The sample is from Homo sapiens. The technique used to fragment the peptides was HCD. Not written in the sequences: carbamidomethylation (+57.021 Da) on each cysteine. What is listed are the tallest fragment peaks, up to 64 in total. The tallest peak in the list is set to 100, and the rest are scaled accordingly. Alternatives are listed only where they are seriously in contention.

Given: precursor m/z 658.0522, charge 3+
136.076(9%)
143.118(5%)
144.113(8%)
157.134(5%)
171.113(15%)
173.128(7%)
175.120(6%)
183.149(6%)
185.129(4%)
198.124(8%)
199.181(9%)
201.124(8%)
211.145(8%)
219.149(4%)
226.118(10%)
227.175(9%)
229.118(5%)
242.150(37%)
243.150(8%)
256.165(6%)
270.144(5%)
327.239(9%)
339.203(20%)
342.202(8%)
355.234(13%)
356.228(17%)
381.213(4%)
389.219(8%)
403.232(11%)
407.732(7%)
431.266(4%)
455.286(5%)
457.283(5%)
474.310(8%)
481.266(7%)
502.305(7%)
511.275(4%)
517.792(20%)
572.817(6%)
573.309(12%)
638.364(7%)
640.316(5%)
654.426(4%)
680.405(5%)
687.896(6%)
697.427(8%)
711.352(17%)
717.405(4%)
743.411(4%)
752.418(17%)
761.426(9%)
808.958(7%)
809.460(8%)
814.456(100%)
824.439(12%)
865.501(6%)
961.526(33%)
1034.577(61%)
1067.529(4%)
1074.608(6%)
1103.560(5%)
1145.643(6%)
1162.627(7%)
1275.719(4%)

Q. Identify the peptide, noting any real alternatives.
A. (+43.01)-KALIEVLQPLIAEHQAR, 99%

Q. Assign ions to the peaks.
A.
  144.11 a1
  175.12 y1
  226.12 b2-NH3
  243.15 b2
  339.20 b3-NH3
  342.20 internal-IEV
  356.23 b3
  455.29 internal-LIEV
  511.28 y4
  517.79 y9 2+
  572.82 y10-H2O 2+
  573.31 y10-NH3 2+
  638.36 y11 2+
  640.32 y5
  680.41 b6-NH3
  687.90 y12 2+
  697.43 b6
  711.35 y6
  743.41 y13-H2O 2+
  752.42 y13 2+
  808.96 y14 2+
  809.46 y14 2+ isotope
  824.44 y7
  865.50 y15 2+
  1034.58 y9
  1162.63 y10
  1275.72 y11

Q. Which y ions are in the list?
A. y1, y4, y5, y6, y7, y9, y10, y11, y12, y13, y14 and y15.

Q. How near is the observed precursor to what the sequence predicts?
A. The calculated m/z comes out at 658.0495, for an error of +4.2 ppm.

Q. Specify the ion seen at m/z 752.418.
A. It is y13 2+ at m/z 752.418: the last 13 residues (EVLQPLIAEHQAR), charge 2+.